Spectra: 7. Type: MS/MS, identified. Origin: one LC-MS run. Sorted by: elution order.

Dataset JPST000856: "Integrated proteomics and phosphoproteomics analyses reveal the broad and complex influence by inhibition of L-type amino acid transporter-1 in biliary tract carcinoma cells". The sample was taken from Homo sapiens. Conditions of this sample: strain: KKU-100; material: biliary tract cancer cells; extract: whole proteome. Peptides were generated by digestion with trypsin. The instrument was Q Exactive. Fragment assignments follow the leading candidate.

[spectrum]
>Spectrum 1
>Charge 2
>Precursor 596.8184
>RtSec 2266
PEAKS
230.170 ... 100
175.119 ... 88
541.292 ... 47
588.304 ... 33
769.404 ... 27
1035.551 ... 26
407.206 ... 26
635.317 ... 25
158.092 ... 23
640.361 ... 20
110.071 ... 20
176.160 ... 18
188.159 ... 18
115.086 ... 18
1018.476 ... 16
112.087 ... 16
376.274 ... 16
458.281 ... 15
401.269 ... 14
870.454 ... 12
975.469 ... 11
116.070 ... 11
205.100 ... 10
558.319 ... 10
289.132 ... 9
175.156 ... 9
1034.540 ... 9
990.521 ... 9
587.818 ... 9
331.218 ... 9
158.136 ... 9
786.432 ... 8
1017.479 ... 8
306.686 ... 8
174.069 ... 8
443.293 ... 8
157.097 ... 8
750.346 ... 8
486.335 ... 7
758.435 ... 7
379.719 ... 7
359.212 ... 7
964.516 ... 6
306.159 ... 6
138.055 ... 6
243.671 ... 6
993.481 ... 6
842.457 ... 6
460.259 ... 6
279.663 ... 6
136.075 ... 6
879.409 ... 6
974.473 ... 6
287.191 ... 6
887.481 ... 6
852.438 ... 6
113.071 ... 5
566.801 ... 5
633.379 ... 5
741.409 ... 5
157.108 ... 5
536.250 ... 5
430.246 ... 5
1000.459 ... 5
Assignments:
- y1 +R, 175.119
- y2 +M, 306.159
- y3 +T, 407.206
- y4 +E, 536.250
- y5 +V, 635.317
- y6 +D, 750.346
- b1 +[+229.1629]-G, 287.191
- b2 +R, 443.293
- b3 +D, 558.319
- b5 +VE, 786.432
- b6 +T, 887.481
- y1-H2O, 157.108
- y1-NH3, 158.092
- y2-NH3, 289.132
- b3-NH3, 541.292
- b4-NH3, 640.361
- b5-NH3, 769.404
- b6-NH3, 870.454
- a5, 758.435
- prec-H2O++, 587.818
- prec-NH3++, 588.304
- R-NH3 immonium, 112.087
- cleaved tag, 230.170
Leading candidate: [+229.1629]-GRDVETMR
Confidence: 0.99
Share of listed intensity explained: 56%
Precursor neutral mass: 1191.622 Da

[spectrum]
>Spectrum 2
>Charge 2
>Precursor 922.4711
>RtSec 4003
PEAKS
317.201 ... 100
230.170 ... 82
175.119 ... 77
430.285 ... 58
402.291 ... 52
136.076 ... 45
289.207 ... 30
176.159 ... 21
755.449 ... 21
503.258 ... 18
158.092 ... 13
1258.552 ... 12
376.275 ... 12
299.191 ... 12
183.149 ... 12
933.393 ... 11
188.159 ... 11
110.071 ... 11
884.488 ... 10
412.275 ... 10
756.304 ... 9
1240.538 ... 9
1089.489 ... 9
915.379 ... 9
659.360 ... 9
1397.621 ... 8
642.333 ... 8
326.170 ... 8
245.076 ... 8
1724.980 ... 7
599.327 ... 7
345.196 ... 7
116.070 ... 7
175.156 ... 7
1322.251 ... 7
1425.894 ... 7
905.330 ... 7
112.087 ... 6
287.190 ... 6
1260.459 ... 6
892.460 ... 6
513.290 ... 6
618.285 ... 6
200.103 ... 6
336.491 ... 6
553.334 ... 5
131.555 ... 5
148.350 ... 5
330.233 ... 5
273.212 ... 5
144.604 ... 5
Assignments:
- y1 +R, 175.119
- y5, 659.360
- y9, 1089.489
- b1 +[+229.1629]-S, 317.201
- b2 +I, 430.285
- b5 +PLD, 755.449
- b6 +E, 884.488
- y1-NH3, 158.092
- y4-NH3, 513.290
- y5-NH3, 642.333
- y12-NH3, 1397.621
- b2-H2O, 412.275
- a1, 289.207
- a2, 402.291
- internal AQ, 200.103
- internal DE, 245.076
- internal PLD, 326.170
- R-NH3 immonium, 112.087
- cleaved tag, 230.170
Leading candidate: [+229.1629]-SIPLDEGEDEAQRR
Confidence: 0.90
Share of listed intensity explained: 63%
Precursor neutral mass: 1842.928 Da

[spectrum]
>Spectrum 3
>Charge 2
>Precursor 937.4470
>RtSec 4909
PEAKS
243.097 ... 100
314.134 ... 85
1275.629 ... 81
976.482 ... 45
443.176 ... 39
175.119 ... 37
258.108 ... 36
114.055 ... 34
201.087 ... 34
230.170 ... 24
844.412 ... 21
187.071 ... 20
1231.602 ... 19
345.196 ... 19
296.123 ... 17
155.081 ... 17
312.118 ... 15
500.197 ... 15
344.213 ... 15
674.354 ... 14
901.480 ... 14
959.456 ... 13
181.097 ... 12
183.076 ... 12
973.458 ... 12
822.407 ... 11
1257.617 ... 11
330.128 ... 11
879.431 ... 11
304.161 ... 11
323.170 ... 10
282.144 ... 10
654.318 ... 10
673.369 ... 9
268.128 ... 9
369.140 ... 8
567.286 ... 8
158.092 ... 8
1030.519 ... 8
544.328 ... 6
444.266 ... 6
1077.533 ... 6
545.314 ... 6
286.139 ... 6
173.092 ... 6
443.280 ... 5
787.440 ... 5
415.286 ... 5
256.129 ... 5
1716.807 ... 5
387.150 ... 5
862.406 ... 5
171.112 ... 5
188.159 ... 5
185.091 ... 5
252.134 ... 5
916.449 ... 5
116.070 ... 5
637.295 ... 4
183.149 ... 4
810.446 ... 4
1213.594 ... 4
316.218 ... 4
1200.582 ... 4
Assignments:
- y1 +R, 175.119
- y5, 567.286
- y6 +S, 654.318
- y8 +PA, 822.407
- y9 +G, 879.431
- y10 +P, 976.482
- y11 +T, 1077.533
- y13 +PT, 1275.629
- b1 +[+42.0106]-A, 114.055
- b2 +E, 243.097
- b3 +A, 314.134
- b4 +E, 443.176
- b5 +G, 500.197
- y1-NH3, 158.092
- y6-NH3, 637.295
- y9-NH3, 862.406
- y10-NH3, 959.456
- y13-H2O, 1257.617
- b3-H2O, 296.123
- a3, 286.139
- internal PG, 155.081
- internal EA-CO, 173.092
- internal EA-H2O, 183.076
- internal EG, 187.071
- internal EA, 201.087
- internal PGP, 252.134
- internal TPG, 256.129
- internal AEG, 258.108
- internal EAE-H2O, 312.118
- internal PGPA, 323.170
- internal EAE, 330.128
- internal EAEG, 387.150
Leading candidate: [+42.0106]-AEAEGVPTTPGPASGSTFR
Confidence: 0.99
Share of listed intensity explained: 71%
Precursor neutral mass: 1872.879 Da

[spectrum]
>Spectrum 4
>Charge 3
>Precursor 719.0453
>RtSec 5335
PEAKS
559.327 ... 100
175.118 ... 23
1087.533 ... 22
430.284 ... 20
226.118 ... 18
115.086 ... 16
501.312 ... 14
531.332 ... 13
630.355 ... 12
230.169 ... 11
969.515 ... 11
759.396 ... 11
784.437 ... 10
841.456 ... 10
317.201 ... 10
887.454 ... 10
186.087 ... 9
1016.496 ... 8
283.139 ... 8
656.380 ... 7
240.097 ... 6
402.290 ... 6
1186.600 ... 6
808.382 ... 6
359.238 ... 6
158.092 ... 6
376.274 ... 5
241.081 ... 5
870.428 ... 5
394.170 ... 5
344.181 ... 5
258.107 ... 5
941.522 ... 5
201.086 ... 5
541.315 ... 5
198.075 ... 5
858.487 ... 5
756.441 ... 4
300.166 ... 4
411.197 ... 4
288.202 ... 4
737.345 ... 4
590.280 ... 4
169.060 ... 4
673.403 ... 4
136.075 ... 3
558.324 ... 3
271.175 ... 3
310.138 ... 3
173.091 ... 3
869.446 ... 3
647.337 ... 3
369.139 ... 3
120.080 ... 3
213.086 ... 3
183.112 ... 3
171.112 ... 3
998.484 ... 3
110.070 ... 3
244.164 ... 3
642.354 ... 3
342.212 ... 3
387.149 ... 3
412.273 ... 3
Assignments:
- y1 +R, 175.118
- y2 +L, 288.202
- y3 +A, 359.238
- y5 +AA, 501.312
- y6 +E, 630.355
- y7 +E, 759.396
- y8 +Q, 887.454
- y9 +E, 1016.496
- y10 +A, 1087.533
- y11 +V, 1186.600
- b1 +[+229.1629]-S, 317.201
- b2 +L, 430.284
- b3 +E, 559.327
- b4 +P, 656.380
- b5 +Q, 784.437
- b6 +G, 841.456
- b7 +Q, 969.515
- y1-NH3, 158.092
- y2-NH3, 271.175
- y3-NH3, 342.212
- y8-H2O, 869.446
- y8-NH3, 870.428
- y9-H2O, 998.484
- b2-H2O, 412.273
- b3-H2O, 541.315
- a2, 402.290
- a3, 531.332
- a5, 756.441
- a7, 941.522
- internal VA, 171.112
- internal AE-CO, 173.091
- internal QG, 186.087
- internal AE, 201.086
- internal PQ, 226.118
- internal EQ-H2O, 240.097
- internal EQ, 258.107
- internal PQG, 283.139
- internal EQE-H2O, 369.139
- internal EQE, 387.149
- internal PQGQ, 411.197
- cleaved tag, 230.169
Leading candidate: [+229.1629]-SLEPQGQVAEQEEAAALR
Confidence: 0.99
Share of listed intensity explained: 81%
Precursor neutral mass: 2154.114 Da

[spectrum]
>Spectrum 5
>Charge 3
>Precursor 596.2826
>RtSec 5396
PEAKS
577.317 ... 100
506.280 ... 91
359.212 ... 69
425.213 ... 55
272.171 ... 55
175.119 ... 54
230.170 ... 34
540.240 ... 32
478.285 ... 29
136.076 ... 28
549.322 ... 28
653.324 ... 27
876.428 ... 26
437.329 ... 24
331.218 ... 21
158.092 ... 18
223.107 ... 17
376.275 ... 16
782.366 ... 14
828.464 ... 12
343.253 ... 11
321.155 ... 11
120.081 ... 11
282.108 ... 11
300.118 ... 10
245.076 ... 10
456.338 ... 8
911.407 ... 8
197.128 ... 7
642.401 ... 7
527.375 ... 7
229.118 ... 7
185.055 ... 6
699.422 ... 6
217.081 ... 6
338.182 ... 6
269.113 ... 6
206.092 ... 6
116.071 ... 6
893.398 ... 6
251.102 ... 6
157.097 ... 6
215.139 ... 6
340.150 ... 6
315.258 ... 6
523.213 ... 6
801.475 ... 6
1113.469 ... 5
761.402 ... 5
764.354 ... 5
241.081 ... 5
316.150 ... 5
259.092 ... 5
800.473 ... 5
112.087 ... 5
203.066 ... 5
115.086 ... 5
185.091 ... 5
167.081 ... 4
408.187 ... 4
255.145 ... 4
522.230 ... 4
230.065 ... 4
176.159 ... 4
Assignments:
- y1 +R, 175.119
- y2 +Y, 338.182
- y3 +S, 425.213
- y4 +D, 540.240
- y5 +L, 653.324
- y6 +E, 782.366
- y7 +E, 911.407
- y9 +SD, 1113.469
- b1 +[+229.1629]-E, 359.212
- b2 +F, 506.280
- b3 +A, 577.317
- b5 +PS, 761.402
- b6 +D, 876.428
- y1-NH3, 158.092
- y2-NH3, 321.155
- y3-NH3, 408.187
- y4-H2O, 522.230
- y4-NH3, 523.213
- y6-H2O, 764.354
- y7-H2O, 893.398
- a1, 331.218
- a2, 478.285
- a3, 549.322
- internal PS-CO, 157.097
- internal PS-H2O, 167.081
- internal SD-H2O, 185.055
- internal PS, 185.091
- internal SD, 203.066
- internal DE-CO, 217.081
- internal SY-CO, 223.107
- internal LD, 229.118
- internal EE-H2O, 241.081
- internal DE, 245.076
- internal SY, 251.102
- internal EE, 259.092
- internal PSD-H2O, 282.108
- internal PSD, 300.118
- internal LDS, 316.150
- R-NH3 immonium, 112.087
- F immonium, 120.081
- Y immonium, 136.076
- cleaved tag, 230.170
Leading candidate: [+229.1629]-EFAPSDEELDSYR
Confidence: 0.99
Share of listed intensity explained: 79%
Precursor neutral mass: 1785.826 Da

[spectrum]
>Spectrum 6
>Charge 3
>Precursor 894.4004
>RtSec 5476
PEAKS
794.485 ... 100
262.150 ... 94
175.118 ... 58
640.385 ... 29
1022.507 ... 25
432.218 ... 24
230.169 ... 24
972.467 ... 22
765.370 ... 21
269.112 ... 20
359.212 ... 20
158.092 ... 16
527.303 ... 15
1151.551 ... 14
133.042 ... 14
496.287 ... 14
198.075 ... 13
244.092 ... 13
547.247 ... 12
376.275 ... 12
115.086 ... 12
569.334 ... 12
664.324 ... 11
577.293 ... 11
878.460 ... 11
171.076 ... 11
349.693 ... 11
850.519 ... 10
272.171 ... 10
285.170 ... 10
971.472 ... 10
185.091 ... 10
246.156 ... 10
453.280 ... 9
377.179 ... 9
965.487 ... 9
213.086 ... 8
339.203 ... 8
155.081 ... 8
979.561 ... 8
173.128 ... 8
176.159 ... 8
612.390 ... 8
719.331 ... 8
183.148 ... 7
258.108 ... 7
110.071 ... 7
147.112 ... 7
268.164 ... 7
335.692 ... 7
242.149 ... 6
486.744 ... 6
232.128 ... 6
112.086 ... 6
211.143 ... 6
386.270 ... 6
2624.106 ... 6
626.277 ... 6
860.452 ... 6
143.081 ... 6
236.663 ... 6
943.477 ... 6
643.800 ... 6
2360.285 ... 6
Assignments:
- y1 +R, 175.118
- y2 +S, 262.150
- y3 +D, 377.179
- y5 +SL, 577.293
- y6 +S, 664.324
- y7 +T, 765.370
- y8 +L, 878.460
- y9 +S, 965.487
- y10 +G, 1022.507
- y11 +E, 1151.551
- b1 +[+229.1629]-R, 386.270
- y1-NH3, 158.092
- y8-H2O, 860.452
- b2-NH3++, 242.149
- b3-H3PO4, 569.334
- b3-H3PO4++, 285.170
- b4-H3PO4++, 349.693
- b7-H3PO4, 971.472
- b9-H2O++, 626.277
- R-NH3 immonium, 112.086
- C(cam) immonium, 133.042
- cleaved tag, 230.169
Leading candidate: [+229.1629]-RNS[+79.9663]EGSELSC[+57.0215]TEGSLTSSLDSR
Confidence: 0.90
Share of listed intensity explained: 43%
Precursor neutral mass: 2680.179 Da

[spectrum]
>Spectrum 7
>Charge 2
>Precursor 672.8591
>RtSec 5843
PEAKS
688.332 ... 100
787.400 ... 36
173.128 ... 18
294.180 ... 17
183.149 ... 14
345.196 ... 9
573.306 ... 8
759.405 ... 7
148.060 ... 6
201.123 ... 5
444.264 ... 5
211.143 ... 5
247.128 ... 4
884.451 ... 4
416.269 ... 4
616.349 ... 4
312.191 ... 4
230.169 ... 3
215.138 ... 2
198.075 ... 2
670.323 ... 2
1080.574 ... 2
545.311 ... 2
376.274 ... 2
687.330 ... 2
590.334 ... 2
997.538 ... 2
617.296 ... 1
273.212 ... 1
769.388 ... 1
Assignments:
- y1 +E, 148.060
- y2 +V, 247.128
- b1 +[+229.1629]-D, 345.196
- b2 +V, 444.264
- b3 +E, 573.306
- b4 +D, 688.332
- b5 +V, 787.400
- b6 +P, 884.451
- b7 +I, 997.538
- b4-H2O, 670.323
- b5-H2O, 769.388
- b8-H2O, 1080.574
- a2, 416.269
- a3, 545.311
- a5, 759.405
- internal TV-CO, 173.128
- internal PI-CO, 183.149
- internal TV, 201.123
- internal PI, 211.143
- internal IT, 215.138
- internal PIT-H2O, 294.180
- internal PIT, 312.191
- cleaved tag, 230.169
Leading candidate: [+229.1629]-DVEDVPITVE
Confidence: 0.99
Share of listed intensity explained: 95%
Precursor neutral mass: 1343.704 Da